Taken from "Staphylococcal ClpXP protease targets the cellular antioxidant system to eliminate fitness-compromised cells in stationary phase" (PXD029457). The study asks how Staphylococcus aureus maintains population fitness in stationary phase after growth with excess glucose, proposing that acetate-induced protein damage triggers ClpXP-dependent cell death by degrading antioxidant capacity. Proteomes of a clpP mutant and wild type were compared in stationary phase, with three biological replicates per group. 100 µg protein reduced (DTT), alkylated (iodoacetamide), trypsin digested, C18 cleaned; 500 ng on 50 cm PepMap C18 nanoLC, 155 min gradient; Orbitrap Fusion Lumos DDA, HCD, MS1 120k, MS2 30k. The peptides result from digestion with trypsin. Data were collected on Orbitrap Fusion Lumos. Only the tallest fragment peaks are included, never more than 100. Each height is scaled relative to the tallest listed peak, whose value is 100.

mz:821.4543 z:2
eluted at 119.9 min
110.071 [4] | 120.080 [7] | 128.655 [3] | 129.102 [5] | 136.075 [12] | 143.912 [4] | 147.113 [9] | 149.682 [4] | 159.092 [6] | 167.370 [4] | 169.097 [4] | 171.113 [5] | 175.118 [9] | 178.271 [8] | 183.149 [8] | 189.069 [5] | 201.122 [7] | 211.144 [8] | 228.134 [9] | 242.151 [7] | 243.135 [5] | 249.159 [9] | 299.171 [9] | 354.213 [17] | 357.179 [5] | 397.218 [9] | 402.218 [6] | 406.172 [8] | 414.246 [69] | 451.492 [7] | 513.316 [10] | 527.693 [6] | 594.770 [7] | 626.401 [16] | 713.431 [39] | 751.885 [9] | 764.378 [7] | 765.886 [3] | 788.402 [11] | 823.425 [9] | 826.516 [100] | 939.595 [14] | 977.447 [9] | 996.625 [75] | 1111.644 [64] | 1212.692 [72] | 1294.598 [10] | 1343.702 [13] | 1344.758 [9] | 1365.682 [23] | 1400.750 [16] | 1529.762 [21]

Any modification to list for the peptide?
No reportable modification.

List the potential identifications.
AGLGMTDGILSLVPAAR (0.99)

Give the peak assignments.
169.097 PA internal, 171.113 GL internal, 175.118 y1, 189.069 GM internal, 201.122 LS internal, 228.134 GLG internal, 242.151 b3, 299.171 b4, 397.218 y4-NH3, 414.246 y4, 513.316 y5, 626.401 y6, 713.431 y7, 826.516 y8, 939.595 y9, 996.625 y10, 1111.644 y11, 1212.692 y12, 1400.750 y14

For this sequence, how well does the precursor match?
The error is +1.3 ppm, given a calculated m/z of 821.4533.

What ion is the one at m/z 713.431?
m/z 713.431 is due to y7, that is, the last 7 residues (SLVPAAR), charge 1+.

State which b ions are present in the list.
b3 and b4.

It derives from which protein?
Uracil phosphoribosyltransferase (upp, P67395), residues 80 to 96.